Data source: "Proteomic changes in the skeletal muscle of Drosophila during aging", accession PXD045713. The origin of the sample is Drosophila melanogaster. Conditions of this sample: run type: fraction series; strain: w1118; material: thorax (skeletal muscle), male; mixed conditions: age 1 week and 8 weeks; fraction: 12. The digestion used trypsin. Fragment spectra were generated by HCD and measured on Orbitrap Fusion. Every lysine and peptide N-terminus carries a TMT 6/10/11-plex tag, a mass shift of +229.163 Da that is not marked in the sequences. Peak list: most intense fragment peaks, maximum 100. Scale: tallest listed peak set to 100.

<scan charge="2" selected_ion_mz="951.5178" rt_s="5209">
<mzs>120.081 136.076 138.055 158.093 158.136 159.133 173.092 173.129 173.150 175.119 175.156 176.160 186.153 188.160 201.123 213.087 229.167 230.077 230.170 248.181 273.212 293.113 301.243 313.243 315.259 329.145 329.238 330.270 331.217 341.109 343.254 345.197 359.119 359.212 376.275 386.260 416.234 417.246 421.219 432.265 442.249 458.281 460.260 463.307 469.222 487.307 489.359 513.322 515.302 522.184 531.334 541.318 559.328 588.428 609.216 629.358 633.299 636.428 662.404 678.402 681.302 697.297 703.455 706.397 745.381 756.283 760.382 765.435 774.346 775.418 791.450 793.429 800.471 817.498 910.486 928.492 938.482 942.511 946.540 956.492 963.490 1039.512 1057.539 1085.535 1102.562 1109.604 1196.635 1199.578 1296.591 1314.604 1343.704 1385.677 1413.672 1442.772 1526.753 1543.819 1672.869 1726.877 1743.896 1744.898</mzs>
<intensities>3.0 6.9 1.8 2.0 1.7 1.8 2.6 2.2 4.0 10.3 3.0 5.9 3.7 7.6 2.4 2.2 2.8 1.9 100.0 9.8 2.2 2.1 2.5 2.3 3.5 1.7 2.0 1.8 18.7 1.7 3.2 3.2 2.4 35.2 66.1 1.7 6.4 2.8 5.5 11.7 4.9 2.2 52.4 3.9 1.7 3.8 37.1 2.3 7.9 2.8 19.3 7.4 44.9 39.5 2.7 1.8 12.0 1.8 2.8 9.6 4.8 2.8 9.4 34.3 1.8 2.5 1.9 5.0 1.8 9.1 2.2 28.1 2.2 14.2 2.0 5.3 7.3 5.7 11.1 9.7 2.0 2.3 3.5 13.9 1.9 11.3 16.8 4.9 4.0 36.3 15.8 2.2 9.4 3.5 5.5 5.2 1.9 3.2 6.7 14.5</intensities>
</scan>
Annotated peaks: 376.275 (y1), 489.359 (y2), 588.428 (y3), 703.455 (y4), 817.498 (y5), 946.540 (y6), 1109.604 (y7), 1196.635 (y8), 1343.704 (y9), 1442.772 (y10), 1543.819 (y11), 359.212 (b1), 460.260 (b2), 559.328 (b3), 706.397 (b4), 793.429 (b5), 956.492 (b6), 1085.535 (b7), 1199.578 (b8), 1314.604 (b9), 1413.672 (b10), 1526.753 (b11), 800.471 (y5-NH3), 442.249 (b2-H2O), 541.318 (b3-H2O), 775.418 (b5-H2O), 938.482 (b6-H2O), 1296.591 (b9-H2O), 331.217 (a1), 432.265 (a2), 531.334 (a3), 678.402 (a4), 765.435 (a5), 928.492 (a6), 1057.539 (a7), 1385.677 (a10), 942.511 (precursor-H2O 2+), 173.129 (TV-CO internal), 201.123 (TV internal), 230.077 (ND internal), 293.113 (YE internal), 329.145 (NDV internal), 341.109 (END-H2O internal), 359.119 (END internal), 522.184 (YEND internal), 120.081 (imm(F)), 136.076 (imm(Y)), 230.170 (tag ion)
Sequence: ETVFSYENDVLK
Match probability: 99%
Monoisotopic mass: 1901.0188 Da | Explained intensity: 80% | Cleavages seen: 11 of 11 | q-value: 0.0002 | Protein match: Mrj, isoform E (mrj, A8DYF7) | Location: 326-337 | Protein's organism: Drosophila melanogaster | Precursor neutral mass: 1901.021 Da | Residues whose order the peaks leave open: none